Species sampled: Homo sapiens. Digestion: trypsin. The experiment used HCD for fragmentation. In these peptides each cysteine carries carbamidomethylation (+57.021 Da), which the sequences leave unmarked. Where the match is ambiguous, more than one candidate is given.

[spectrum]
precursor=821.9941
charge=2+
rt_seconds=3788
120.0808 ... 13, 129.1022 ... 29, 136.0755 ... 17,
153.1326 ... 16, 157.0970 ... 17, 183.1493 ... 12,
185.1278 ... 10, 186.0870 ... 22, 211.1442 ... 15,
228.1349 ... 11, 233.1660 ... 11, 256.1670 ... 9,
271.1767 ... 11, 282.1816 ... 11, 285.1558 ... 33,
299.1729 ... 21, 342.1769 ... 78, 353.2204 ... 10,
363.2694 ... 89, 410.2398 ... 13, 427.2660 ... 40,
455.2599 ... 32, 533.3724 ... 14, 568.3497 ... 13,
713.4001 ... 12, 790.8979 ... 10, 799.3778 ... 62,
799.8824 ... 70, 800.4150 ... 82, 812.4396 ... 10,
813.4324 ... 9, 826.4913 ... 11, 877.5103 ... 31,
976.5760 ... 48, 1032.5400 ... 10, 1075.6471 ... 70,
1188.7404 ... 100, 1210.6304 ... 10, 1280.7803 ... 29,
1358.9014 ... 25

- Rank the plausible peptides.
  1) GVQGIIVVNTEGIPIK[Label:13C(6)] (0.99)

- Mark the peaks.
  a2 at 129.1022; y1 at 153.1326; b2 at 157.0970; int. IP-28 at 183.1493; int. QG at 186.0870; int. IP at 211.1442; int. VQ at 228.1349; b3 at 285.1558; int. QGI at 299.1729; b4 at 342.1769; y3 at 363.2694; a5 at 427.2660; b5 at 455.2599; y5 at 533.3724; b6 at 568.3497; y8 at 877.5103; y9 at 976.5760; y10 at 1075.6471; y11 at 1188.7404

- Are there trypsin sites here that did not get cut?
  Zero missed sites.

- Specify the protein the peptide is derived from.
  Dynein light chain roadblock-type 1 (DYNLRB1, Q9NP97), residues 16 to 31.

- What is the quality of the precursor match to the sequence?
  Theory gives m/z 821.9953; the error is then -1.5 ppm.